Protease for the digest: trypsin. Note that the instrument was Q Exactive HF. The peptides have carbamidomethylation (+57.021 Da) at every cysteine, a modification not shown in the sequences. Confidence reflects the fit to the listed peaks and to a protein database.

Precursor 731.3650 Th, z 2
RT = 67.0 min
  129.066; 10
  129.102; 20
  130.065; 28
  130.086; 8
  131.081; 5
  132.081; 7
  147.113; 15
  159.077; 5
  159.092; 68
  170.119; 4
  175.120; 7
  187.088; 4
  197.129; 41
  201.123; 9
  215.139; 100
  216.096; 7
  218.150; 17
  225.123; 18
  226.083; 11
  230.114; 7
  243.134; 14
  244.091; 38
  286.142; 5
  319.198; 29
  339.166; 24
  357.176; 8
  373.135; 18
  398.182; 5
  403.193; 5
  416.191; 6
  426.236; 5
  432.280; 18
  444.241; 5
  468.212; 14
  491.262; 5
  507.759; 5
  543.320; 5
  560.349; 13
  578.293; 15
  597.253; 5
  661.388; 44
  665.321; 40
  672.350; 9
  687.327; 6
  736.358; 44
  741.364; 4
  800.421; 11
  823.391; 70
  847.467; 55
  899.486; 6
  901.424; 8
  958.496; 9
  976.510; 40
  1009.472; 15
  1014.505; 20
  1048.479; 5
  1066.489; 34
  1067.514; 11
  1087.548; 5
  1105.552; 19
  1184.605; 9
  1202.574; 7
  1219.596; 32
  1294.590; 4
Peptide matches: {"EINEEWTQITAK": "99%"}
PTMs: none
Formula: C64H100N16O23
Error: +0.5 ppm
Share of listed intensity explained: 59%
Bond coverage: 9 of 11
Order not shown by the fragments: E1-I2, T7-Q8
Peak annotations: y1 (147.113), y2 (218.150), y3 (319.198), y4 (432.280), y6 (661.388), y7 (847.467), y8 (976.510), y9 (1105.552), y10 (1219.596), b2 (243.134), b3 (357.176), y1-H2O (129.102), y1-NH3 (130.086), y2-NH3 (201.123), y8-H2O (958.496), y9-H2O (1087.548), y10-NH3 (1202.574), b2-H2O (225.123), b3-H2O (339.166), b4-H2O (468.212), b5-H2O (597.253), a2 (215.139), int NE-CO (216.096), int NE-H2O (226.083), int TQ (230.114), int NE (244.091), int NEE (373.135), int WTQ-H2O (398.182), int WTQ (416.191), W immonium (159.092)